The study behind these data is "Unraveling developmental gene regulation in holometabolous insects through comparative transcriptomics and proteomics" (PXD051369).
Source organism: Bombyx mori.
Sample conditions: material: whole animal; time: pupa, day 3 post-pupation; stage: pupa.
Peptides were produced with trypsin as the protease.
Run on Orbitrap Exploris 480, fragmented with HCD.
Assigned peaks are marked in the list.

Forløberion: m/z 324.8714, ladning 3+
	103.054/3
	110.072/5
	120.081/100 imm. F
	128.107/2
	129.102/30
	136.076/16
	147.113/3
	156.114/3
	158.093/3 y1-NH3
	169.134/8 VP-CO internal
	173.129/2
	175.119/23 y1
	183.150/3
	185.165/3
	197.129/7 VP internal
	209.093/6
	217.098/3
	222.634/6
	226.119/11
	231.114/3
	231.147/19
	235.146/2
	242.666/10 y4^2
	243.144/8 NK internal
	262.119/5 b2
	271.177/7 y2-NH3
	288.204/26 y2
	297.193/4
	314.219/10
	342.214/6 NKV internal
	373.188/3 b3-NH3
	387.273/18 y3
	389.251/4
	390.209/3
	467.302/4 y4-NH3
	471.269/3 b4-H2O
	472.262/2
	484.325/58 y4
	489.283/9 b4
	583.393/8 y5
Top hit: FNKVPVIR (99%)
Precursor mass error: +0.8 ppm; Intensity explained: 68%; Bonds covered: 6 of 7; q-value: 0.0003; Observed mass: 971.592 Da